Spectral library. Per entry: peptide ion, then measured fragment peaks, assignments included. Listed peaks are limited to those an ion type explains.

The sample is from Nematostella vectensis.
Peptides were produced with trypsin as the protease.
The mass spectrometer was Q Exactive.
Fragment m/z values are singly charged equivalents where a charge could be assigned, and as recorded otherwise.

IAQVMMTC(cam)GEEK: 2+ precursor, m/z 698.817
101.071:48% immonium Q
129.102:100% y(1)-18
147.112:14% y(1)
157.134:24% a(2)
185.128:27% b(2)
299.172:12% internal AQV
313.187:60% b(3)
412.254:11% b(4)
622.250:16% y(5)
723.295:36% y(6)
854.336:42% y(7)
985.376:96% y(8)
1084.442:47% y(9)
1194.495:34% y(10)-18
Probability correct: 99%

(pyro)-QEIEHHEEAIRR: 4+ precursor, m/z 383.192
110.072:47% immonium H
175.119:18% y(1)
213.087:9% a(2)
241.082:7% b(2)
249.099:10% internal EH-18
267.109:12% internal EH
515.341:10% y(4)
644.385:11% y(5)
893.460:7% y(7)-17
910.484:100% y(7)
1047.543:92% y(8)
1176.588:32% y(9)
1289.671:23% y(10)
1400.701:36% y(11)-18
Probability correct: 99%